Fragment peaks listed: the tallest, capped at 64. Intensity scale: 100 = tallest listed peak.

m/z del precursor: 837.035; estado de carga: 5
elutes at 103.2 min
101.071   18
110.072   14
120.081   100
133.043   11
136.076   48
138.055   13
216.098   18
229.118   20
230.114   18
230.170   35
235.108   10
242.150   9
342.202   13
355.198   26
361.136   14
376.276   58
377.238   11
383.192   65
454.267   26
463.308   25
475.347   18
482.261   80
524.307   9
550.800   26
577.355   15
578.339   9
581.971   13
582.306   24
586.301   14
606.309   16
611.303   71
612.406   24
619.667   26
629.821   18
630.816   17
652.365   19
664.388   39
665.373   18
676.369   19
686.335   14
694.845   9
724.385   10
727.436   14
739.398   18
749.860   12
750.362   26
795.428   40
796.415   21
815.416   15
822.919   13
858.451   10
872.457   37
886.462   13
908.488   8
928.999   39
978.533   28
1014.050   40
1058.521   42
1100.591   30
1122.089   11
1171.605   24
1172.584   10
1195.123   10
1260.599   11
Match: (+229.16)-FNDLGEEHFRGLVLVAFSQYLQQC(+57.02)PFEDHVK(+229.16)
Confidence: firm
Could also be: nothing close
Explained intensity: 54%; Bond coverage: 16 of 30; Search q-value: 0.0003; Protein match: Albumin (ALB, P49064)
Marked peaks: 376.276 is y1, 475.347 is y2, 612.406 is y3, 727.436 is y4, 1100.591 is y7, 550.800 is y7++, 630.816 is y8++, 694.845 is y9++, 815.416 is y11++, 377.238 is b1, 606.309 is b3, 822.919 is b12++, 872.457 is b13++, 581.971 is b13+++, 928.999 is b14++, 619.667 is b14+++, 978.533 is b15++, 1014.050 is b16++, 676.369 is b16+++, 1195.123 is b19++, 686.335 is y9-NH3++, 749.860 is y10-H2O++, 750.362 is y10-NH3++, 1122.089 is b18-H2O++, 216.098 is internal-SQ, 229.118 is internal-DL, 235.108 is internal-FS, 242.150 is internal-LQ, 101.071 is immonium Q, 110.072 is immonium H, 120.081 is immonium F, 133.043 is immonium C(cam), 136.076 is immonium Y, 230.170 is cleaved tag, 582.306 is b13+++ isotope
Likely interfering peptide: (+229.16)-FFQSFGDLSSADAIMSNSK(+229.16), charge 3, m/z 837.43; its peaks: 463.308 is y2, 524.307 is b2, 652.365 is b3, 739.398 is b4, 795.428 is y5, 886.462 is b5, 1058.521 is b7, 1171.605 is b8

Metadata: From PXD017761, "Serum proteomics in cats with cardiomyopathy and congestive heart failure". Species: Felis catus. Sample details: material: serum. The peptides come from proteins digested with trypsin. Analysis was carried out on Q Exactive.